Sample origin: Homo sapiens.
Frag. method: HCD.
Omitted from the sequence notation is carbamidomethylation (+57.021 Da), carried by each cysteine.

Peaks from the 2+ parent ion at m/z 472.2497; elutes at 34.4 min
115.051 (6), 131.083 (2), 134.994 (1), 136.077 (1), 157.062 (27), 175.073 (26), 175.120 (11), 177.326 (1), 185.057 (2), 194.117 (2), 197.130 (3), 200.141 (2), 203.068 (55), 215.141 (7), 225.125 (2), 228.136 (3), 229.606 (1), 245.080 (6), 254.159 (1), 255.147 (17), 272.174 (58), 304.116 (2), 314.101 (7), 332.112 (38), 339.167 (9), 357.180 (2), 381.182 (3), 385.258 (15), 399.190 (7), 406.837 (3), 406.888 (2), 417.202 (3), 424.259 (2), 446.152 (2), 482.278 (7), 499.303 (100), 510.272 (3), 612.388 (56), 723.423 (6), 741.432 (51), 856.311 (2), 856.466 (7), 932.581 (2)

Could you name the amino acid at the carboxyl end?
R, arginine.

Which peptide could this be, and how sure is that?
1. SDEINIPR (prob. 99%)

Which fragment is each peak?
175.073 -> a2+; 175.120 -> y1+; 185.057 -> b2-H2O+; 200.141 -> IN-CO internal; 203.068 -> b2+; 228.136 -> IN internal; 245.080 -> DE internal; 255.147 -> y2-NH3+; 272.174 -> y2+; 304.116 -> a3+; 314.101 -> b3-H2O+; 332.112 -> b3+; 339.167 -> EIN-H2O internal; 357.180 -> EIN internal; 385.258 -> y3+; 482.278 -> y4-NH3+; 499.303 -> y4+; 612.388 -> y5+; 723.423 -> y6-H2O+; 741.432 -> y6+; 856.466 -> y7+

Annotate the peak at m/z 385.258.
m/z 385.258 is due to y3+, that is, the last 3 residues (IPR), charge 1+.

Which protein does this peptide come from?
Fanconi anemia group D2 protein (FANCD2, Q9BXW9), residues 167 to 174.